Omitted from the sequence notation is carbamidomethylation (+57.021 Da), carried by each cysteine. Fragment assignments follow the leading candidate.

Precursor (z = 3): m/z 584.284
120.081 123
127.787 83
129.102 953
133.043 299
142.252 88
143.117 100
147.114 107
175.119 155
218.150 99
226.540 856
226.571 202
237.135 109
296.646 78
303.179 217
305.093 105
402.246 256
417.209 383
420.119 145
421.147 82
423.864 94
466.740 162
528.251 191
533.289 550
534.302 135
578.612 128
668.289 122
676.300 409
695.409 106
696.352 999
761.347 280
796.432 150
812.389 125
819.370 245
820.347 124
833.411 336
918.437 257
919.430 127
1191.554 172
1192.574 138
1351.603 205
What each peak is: 133.04 -> imm. C(cam), 175.12 -> y1, 237.14 -> internal-VH, 303.18 -> y3, 305.09 -> internal-CGS, 402.25 -> y4, 417.21 -> y7 2+, 420.12 -> internal-CGSD, 466.74 -> y8 2+, 528.25 -> b10 2+, 533.29 -> y5, 578.61 -> p-NH3 3+, 676.30 -> y12 2+, 696.35 -> y6, 761.35 -> y14 2+, 819.37 -> b8, 833.41 -> y7, 918.44 -> b9, 1191.55 -> y11, 1351.60 -> y12
Leading candidate: KTGICGSDVHYMVAGR [99%]
Intensity explained: 59%
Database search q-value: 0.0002
Order taken from the database: K1-T2, G3-I4, G6-D8, A14-G15

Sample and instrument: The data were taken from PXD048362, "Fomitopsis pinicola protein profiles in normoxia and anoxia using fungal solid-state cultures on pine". The sample was obtained from Fomitopsis pinicola. Proteins were digested with trypsin. Instrument used: Orbitrap Exploris 480.